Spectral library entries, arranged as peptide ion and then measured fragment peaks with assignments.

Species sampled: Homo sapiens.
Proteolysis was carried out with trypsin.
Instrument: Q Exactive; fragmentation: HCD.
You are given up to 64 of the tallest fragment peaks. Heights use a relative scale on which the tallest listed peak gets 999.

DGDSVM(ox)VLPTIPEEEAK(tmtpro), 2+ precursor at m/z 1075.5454
(111.838, 48)
(181.097, 77) (internal-PT-H2O)
(199.107, 74) (internal-PT)
(219.116, 142) (internal-VM(ox)-CO)
(227.102, 60) (internal-PE)
(230.170, 53)
(247.111, 250) (internal-VM(ox))
(288.082, 68) (b3)
(294.181, 71) (internal-LPT-H2O)
(305.214, 63) (tag ion)
(312.191, 50) (internal-LPT)
(316.132, 87) (internal-SVM(ox)-H2O)
(334.143, 139) (internal-SVM(ox))
(341.145, 52)
(342.129, 47)
(346.179, 49) (internal-VM(ox)V)
(356.144, 60) (internal-PEE)
(357.104, 149) (b4-H2O)
(360.194, 153) (internal-M(ox)VL)
(362.138, 64)
(375.114, 75) (b4)
(388.287, 47)
(411.150, 54)
(428.177, 86)
(429.159, 37)
(433.211, 44) (internal-SVM(ox)V)
(435.117, 78)
(449.169, 38) (internal-DSVM(ox))
(451.319, 329) (y1)
(456.172, 153) (b5-H2O)
(474.183, 75) (b5)
(475.222, 46)
(485.187, 50) (internal-PEEE)
(510.219, 51)
(522.357, 247) (y2)
(524.234, 40)
(534.186, 57)
(539.209, 81)
(556.224, 44) (internal-PEEEA)
(557.221, 106) (b6-CH4SO)
(575.212, 37)
(585.196, 39)
(603.207, 166) (b6-H2O)
(621.218, 175) (b6)
(628.293, 42)
(638.277, 43)
(651.399, 144) (y3)
(656.288, 91) (b7-CH4SO)
(689.280, 39)
(702.275, 75) (b7-H2O)
(702.331, 39)
(720.285, 95) (b7)
(741.378, 47)
(769.371, 62) (b8-CH4SO)
(777.374, 39)
(780.441, 128) (y4)
(909.483, 37) (y5)
(988.525, 56) (y6-H2O)
(1005.534, 63)
(1006.536, 999) (y6)
(1119.620, 83) (y7)
(1299.710, 51) (y9-H2O)
(1317.721, 452) (y9)
(1430.803, 48) (y10)
P(correct): 0.99

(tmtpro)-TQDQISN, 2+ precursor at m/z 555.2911
(101.071, 207) (imm Q)
(102.055, 24)
(110.072, 112)
(115.050, 27) (y1-H2O)
(136.075, 28)
(157.061, 40)
(173.129, 42) (internal-IS-CO)
(175.119, 33)
(181.061, 31)
(185.056, 69)
(185.092, 34)
(187.144, 38)
(189.637, 31)
(194.629, 32)
(197.128, 62)
(199.071, 50)
(201.123, 70) (internal-IS)
(202.082, 73) (y2-H2O)
(203.066, 533) (y2-NH3)
(213.087, 37)
(220.093, 523) (y2)
(226.082, 69)
(227.066, 125)
(230.170, 91)
(233.179, 25)
(237.135, 41)
(244.093, 149) (internal-QD)
(253.666, 42)
(258.659, 128)
(267.664, 57)
(293.660, 30)
(294.156, 25)
(305.214, 117) (tag ion)
(307.658, 46)
(312.155, 87)
(316.171, 29)
(316.663, 56)
(325.177, 106)
(337.115, 45)
(362.235, 87)
(378.267, 51) (a1)
(388.251, 176)
(405.281, 40)
(405.720, 25)
(406.262, 559) (b1)
(423.289, 75)
(451.319, 59)
(506.325, 45) (a2)
(516.310, 56) (b2-H2O)
(534.320, 501) (b2)
(551.348, 33)
(631.335, 27) (b3-H2O)
(632.320, 64) (b3-NH3)
(648.344, 66)
(649.347, 999) (b3)
(666.374, 244)
(749.411, 311) (a4)
(759.395, 30) (b4-H2O)
(760.379, 25) (b4-NH3)
(776.405, 54)
(777.406, 871) (b4)
(845.470, 25)
(862.498, 46) (a5)
(890.490, 47) (b5)
P(correct): 0.95

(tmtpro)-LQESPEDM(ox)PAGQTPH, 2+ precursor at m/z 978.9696
(110.072, 335) (imm H)
(116.071, 30)
(138.066, 26) (y1-H2O)
(141.102, 43) (internal-PA-CO)
(156.077, 999) (y1)
(166.061, 38)
(169.097, 91) (internal-PA)
(186.087, 35) (internal-GQ)
(191.129, 26)
(199.108, 37) (internal-TP)
(207.124, 52)
(212.103, 25)
(213.087, 22)
(226.119, 64) (internal-PAG)
(227.103, 34) (internal-PE)
(230.170, 77)
(232.177, 23)
(235.119, 751) (y2-H2O)
(243.145, 73)
(253.129, 973) (y2)
(270.108, 23)
(287.135, 27) (internal-GQT)
(305.214, 109) (tag ion)
(326.182, 30)
(336.166, 47) (y3-H2O)
(342.130, 166) (internal-PED)
(354.177, 210) (y3)
(390.304, 138) (a1)
(418.299, 355) (b1)
(425.167, 49)
(429.162, 31) (internal-SPED)
(437.214, 87)
(455.225, 64) (internal-PAGQT)
(465.209, 24) (y4-NH3)
(489.165, 71) (internal-PEDM(ox))
(518.363, 37) (a2)
(521.246, 23) (y5-H2O)
(538.262, 29)
(539.258, 93) (y5)
(546.357, 235) (b2)
(647.405, 67) (a3)
(675.400, 331) (b3)
(690.324, 22) (y7-NH3)
(705.331, 36)
(707.347, 111) (y7)
(734.436, 70) (a4)
(744.421, 74) (b4-H2O)
(762.432, 526) (b4)
(772.375, 22)
(790.385, 90) (y8-CH4SO)
(879.383, 22)
(946.970, 29) (prec-CH4SO++)
(960.533, 34) (a6)
(988.527, 84) (b6)
(1075.559, 35) (a7)
(1085.547, 29) (b7-H2O)
(1086.537, 24) (b7-NH3)
(1103.554, 378) (b7)
(1131.507, 54) (y11-CH4SO)
(1186.591, 145) (b8-CH4SO)
(1250.590, 98) (b8)
(1354.682, 28) (b10-CH4SO)
(1411.708, 26) (b11-CH4SO)
(1539.766, 30) (b12-CH4SO)
P(correct): 0.99

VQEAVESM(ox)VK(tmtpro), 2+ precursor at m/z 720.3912
(101.071, 71) (imm Q)
(102.055, 50) (imm E)
(110.072, 57)
(112.076, 44)
(114.092, 47)
(117.103, 352)
(136.076, 64)
(143.118, 78) (internal-AV-CO)
(148.097, 189)
(171.113, 66) (internal-AV)
(173.092, 54) (internal-EA-CO)
(175.119, 92)
(177.102, 44)
(183.076, 49) (internal-EA-H2O)
(194.081, 77)
(200.139, 67) (a2)
(201.087, 239) (internal-EA)
(201.124, 45) (internal-VE-CO)
(211.108, 304) (b2-NH3)
(213.087, 48)
(228.134, 975) (b2)
(229.119, 77) (internal-VE)
(230.113, 53) (internal-QE-CO)
(230.170, 145)
(233.181, 44)
(235.075, 60) (internal-SM(ox))
(240.098, 56) (internal-QE-H2O)
(241.082, 84)
(254.150, 79)
(258.109, 284) (internal-QE)
(262.151, 201)
(282.145, 77) (internal-EAV-H2O)
(300.155, 176) (internal-EAV)
(305.214, 145) (tag ion)
(311.135, 119) (internal-QEA-H2O)
(312.118, 134)
(329.146, 314) (internal-QEA)
(340.151, 59) (b3-NH3)
(346.107, 63)
(357.144, 52)
(357.177, 546) (b3)
(383.193, 141)
(388.288, 92)
(393.177, 50)
(400.219, 53) (a4)
(410.203, 87) (b4-H2O)
(411.187, 157) (b4-NH3)
(428.214, 338) (b4)
(450.318, 56)
(451.320, 999) (y1)
(548.373, 55)
(550.389, 470) (y2)
(633.426, 224) (y3-CH4SO)
(697.423, 101) (y3)
(784.457, 235) (y4)
(831.490, 123)
(849.501, 430) (y5-CH4SO)
(895.485, 55) (y5-H2O)
(913.498, 183) (y5)
(948.569, 148) (y6-CH4SO)
(1012.566, 58) (y6)
(1019.608, 87) (y7-CH4SO)
(1148.654, 56) (y8-CH4SO)
(1292.687, 48)
P(correct): 0.99

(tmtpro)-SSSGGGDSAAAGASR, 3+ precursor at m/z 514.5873
(101.071, 63)
(110.072, 156)
(112.087, 60) (imm R-NH3)
(115.051, 179) (internal-GG)
(115.087, 161) (internal-AA-CO)
(116.071, 69)
(139.050, 55)
(143.082, 124) (internal-AA)
(145.061, 64) (internal-SG)
(157.061, 85)
(158.093, 193) (y1-NH3)
(159.076, 127) (internal-SA)
(161.758, 72)
(172.072, 61) (internal-GGG)
(175.119, 336) (y1)
(185.056, 86) (internal-DS-H2O)
(200.103, 140) (internal-AAG)
(202.119, 55)
(203.066, 124) (internal-DS)
(228.098, 51)
(230.077, 95) (internal-GGD)
(230.114, 60) (internal-SAA)
(230.171, 56)
(242.078, 137)
(245.125, 215) (y2-NH3)
(256.093, 51)
(262.152, 64) (y2)
(265.649, 224)
(274.654, 52)
(287.098, 78) (internal-GGGD)
(294.159, 51)
(303.164, 185)
(305.214, 129) (tag ion)
(312.168, 48)
(316.161, 56) (y3-NH3)
(322.669, 73)
(333.188, 63) (y3)
(340.681, 124)
(356.121, 78)
(369.191, 66)
(372.200, 50) (y4-H2O)
(373.183, 100) (y4-NH3)
(390.210, 694) (y4)
(392.246, 297) (b1)
(408.694, 95)
(433.272, 49)
(444.220, 69) (y5-NH3)
(451.285, 59) (a2)
(461.217, 52)
(461.246, 794) (y5)
(479.279, 229) (b2)
(532.284, 999) (y6)
(538.316, 76) (a3)
(548.301, 195) (b3-H2O)
(566.311, 279) (b3)
(603.321, 360) (y7)
(623.333, 340) (b4)
(680.354, 300) (b5)
(690.354, 290) (y8)
(737.376, 347) (b6)
(805.378, 93) (y9)
(852.402, 250) (b7)
(921.423, 263) (b8-H2O)
(939.432, 69) (b8)
P(correct): 0.99

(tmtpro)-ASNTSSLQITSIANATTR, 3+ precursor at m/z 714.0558
(101.071, 226) (imm Q)
(110.072, 305)
(120.081, 202)
(136.076, 143)
(158.092, 151) (y1-NH3)
(159.091, 93)
(171.076, 94)
(173.128, 291) (internal-SL-CO)
(175.119, 508) (y1)
(197.128, 121)
(201.123, 157) (internal-SL)
(230.170, 237)
(233.180, 91)
(242.150, 223) (internal-LQ)
(276.166, 102) (y2)
(284.160, 98)
(305.214, 259) (tag ion)
(316.687, 222)
(325.693, 116)
(330.685, 134)
(339.691, 264)
(365.196, 342) (y7-NH3++)
(374.201, 110)
(376.251, 369) (b1)
(399.706, 171)
(408.712, 263) (y8-NH3++)
(417.717, 180)
(420.241, 95)
(448.252, 109) (y4)
(451.320, 263)
(452.284, 147)
(463.283, 227) (b2)
(504.312, 105)
(523.322, 98)
(548.373, 160)
(560.372, 285)
(562.295, 215) (y5)
(577.326, 604) (b3)
(633.331, 581) (y6)
(650.382, 214) (a4)
(677.396, 102)
(678.373, 279) (b4)
(746.415, 288) (y7)
(747.395, 168) (b5-H2O)
(765.405, 256) (b5)
(816.417, 99) (y8-NH3)
(824.443, 98) (a6)
(833.448, 534) (y8)
(834.428, 867) (b6-H2O)
(852.436, 523) (b6)
(890.468, 95)
(916.484, 92) (y9-H2O)
(934.495, 999) (y9)
(947.511, 132) (b7-H2O)
(965.522, 197) (b7)
(1007.618, 200)
(1047.579, 405) (y10)
(1093.580, 117) (b8)
(1158.614, 98) (y11-NH3)
(1175.640, 196) (y11)
(1266.704, 149)
(1269.714, 108)
(1271.729, 142)
(1272.732, 143)
P(correct): 0.99